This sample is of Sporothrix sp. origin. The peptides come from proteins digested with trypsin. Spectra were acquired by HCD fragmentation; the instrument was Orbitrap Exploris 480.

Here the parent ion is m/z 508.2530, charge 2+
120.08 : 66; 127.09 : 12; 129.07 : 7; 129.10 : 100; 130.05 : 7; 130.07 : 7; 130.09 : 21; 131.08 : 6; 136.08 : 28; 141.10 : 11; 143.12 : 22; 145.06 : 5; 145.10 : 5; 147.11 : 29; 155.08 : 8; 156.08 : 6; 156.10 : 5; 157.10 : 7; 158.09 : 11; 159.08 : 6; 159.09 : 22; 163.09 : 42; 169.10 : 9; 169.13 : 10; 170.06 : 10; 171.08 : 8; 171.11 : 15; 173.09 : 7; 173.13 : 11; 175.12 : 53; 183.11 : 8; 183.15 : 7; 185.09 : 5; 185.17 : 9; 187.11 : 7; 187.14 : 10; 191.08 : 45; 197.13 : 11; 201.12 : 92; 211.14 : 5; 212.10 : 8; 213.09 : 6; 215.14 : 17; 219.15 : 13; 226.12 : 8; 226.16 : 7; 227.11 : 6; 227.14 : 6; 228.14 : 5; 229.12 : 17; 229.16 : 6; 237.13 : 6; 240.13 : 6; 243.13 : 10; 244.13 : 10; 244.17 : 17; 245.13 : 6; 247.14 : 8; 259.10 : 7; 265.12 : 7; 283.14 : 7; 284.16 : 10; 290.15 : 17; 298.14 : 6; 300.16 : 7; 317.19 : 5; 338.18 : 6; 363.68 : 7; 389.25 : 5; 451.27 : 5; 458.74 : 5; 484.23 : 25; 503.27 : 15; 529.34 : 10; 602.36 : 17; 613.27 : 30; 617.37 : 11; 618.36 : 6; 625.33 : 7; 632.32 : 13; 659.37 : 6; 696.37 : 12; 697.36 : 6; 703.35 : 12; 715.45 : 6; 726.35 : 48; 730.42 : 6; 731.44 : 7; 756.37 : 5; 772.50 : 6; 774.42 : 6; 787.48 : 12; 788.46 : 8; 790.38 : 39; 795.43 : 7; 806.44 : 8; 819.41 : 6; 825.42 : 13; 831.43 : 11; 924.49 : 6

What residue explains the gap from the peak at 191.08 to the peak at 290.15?
Delta = 99.07; match: valine (V) (residue mass 99.07).

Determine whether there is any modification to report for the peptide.
Yes. Modification entry: carbamylation on the N-terminus.

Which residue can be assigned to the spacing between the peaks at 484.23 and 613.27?
The spacing of 129.04 matches glutamate (E), whose residue mass is 129.04.

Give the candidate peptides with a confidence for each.
  [+43.0058]-FVLEGHDR (prob. 90%)

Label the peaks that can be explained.
y1 at 175.12, y4 at 484.23, y5 at 613.27, y7 at 825.42, b1 at 191.08, b2 at 290.15, b6 at 726.35, b6 2+ at 363.68, y1-NH3 at 158.09, a1 at 163.09, imm. F at 120.08

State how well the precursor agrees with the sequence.
Taking 508.2514 as the calculated m/z, the error equals +3.1 ppm.

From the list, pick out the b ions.
b1, b2 and b6.

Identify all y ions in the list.
y1, y4, y5 and y7.

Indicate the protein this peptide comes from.
Coatomer subunit alpha (SEUCBS140593_002617, A0ABP0B881, Sporothrix eucalyptigena), residues 209 to 216 (other genes whose proteins hold it: 2).